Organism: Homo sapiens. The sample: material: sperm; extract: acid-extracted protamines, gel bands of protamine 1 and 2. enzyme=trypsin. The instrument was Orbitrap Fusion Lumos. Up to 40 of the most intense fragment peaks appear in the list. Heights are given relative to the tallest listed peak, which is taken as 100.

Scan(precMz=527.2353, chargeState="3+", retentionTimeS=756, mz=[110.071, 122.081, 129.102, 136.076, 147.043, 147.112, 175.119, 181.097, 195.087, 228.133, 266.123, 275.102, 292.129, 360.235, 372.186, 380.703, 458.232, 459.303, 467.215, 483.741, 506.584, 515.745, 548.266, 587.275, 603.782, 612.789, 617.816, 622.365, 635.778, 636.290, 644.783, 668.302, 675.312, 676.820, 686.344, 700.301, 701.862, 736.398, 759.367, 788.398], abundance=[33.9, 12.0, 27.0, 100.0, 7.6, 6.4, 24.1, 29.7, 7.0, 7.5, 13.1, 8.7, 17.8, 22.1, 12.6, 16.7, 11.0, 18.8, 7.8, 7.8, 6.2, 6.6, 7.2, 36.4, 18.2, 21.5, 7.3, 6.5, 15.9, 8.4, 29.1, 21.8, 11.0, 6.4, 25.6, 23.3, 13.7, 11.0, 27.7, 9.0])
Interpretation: YQEEM(+15.99)M(+15.99)NYVGKR (0.99)
Molecular formula: C66H102N18O23S2
Precursor mass error: +2.2 ppm
Cleavages seen: 6 of 11
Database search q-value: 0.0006
Protein: High mobility group protein B4 (HMGB4, Q8WW32)
Organism: Homo sapiens
Measured neutral mass: 1578.684 Da
Residues whose order the peaks leave open: Y1-Q2, M5-N7, G10-K11
Assigned peaks: 136.076 immonium Y; 644.783 y10++; 175.119 y1; 700.301 y11-NH3++; 360.235 y3; 612.789 y10-CH4SO++; 459.303 y4; 292.129 b2; 635.778 y10-H2O++; 275.102 b2-NH3; 483.741 y8-CH4SO++; 515.745 y8++; 622.365 y5